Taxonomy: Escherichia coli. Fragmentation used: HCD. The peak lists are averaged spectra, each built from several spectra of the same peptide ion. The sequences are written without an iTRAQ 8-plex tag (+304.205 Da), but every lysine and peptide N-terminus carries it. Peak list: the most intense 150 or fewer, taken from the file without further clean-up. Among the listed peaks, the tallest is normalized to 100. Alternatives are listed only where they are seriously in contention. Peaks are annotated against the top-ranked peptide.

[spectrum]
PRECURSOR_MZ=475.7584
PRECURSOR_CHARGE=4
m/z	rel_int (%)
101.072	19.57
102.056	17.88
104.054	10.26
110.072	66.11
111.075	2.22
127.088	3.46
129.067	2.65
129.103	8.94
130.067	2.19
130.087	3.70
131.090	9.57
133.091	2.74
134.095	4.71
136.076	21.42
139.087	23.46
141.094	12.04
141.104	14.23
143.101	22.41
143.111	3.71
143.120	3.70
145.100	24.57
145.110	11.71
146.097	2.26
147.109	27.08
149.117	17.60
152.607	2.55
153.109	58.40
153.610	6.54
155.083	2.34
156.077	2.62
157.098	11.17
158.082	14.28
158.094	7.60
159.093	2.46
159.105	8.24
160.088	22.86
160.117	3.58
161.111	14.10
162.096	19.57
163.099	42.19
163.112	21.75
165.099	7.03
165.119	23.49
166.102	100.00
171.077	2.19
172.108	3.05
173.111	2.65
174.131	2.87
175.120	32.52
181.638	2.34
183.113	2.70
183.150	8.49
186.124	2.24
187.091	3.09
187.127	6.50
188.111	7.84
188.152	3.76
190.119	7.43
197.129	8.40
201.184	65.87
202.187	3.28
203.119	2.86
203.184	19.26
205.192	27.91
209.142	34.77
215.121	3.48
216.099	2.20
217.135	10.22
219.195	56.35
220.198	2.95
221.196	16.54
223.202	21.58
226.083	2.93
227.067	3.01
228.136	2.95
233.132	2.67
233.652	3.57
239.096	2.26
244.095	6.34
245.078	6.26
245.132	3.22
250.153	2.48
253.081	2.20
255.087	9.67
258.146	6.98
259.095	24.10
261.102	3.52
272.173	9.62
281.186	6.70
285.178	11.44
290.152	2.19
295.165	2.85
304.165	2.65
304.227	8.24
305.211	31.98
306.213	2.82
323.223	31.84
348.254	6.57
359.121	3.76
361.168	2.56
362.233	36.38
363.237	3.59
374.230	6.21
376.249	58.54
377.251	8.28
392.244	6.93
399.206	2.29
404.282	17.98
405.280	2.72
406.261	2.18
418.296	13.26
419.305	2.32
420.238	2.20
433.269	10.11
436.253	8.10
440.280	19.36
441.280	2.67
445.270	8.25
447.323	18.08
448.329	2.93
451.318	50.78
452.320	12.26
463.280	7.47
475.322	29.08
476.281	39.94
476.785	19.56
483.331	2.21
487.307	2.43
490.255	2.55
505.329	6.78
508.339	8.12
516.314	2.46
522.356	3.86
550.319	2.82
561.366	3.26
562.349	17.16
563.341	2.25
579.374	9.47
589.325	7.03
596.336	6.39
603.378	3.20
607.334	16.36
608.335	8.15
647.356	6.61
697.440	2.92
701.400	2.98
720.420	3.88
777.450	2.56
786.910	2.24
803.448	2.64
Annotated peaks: 451.318: y1, 579.374: y2, 376.249: b1, 463.280: b2, 550.319: b3, 607.334: b4, 720.420: b5, 561.366: y2-18, 562.349: y2-17, 445.270: b2-18, 589.325: b4-18, 348.254: a1, 101.072: immonium Q, 102.056: immonium E, 305.211: tag ion, 306.213: tag ion+i, 377.251: b1+i, 452.320: y1+i, 608.335: b4+i
Peptide: ASSGLN(+0.98)EDEIQK, 90%
Modifications: deamidation on N6
Chemical formula: C66[13C]14H134N20[15N]2O30
Calculated mass: 1899.0047 Da
Backbone bonds with an ion: 7 of 11
Protein match: Chaperone protein DnaK (dnaK, P0A6Y8)
Protein positions: 503-514
Organism: Escherichia coli
Order not fixed by the main ion series: N6-I10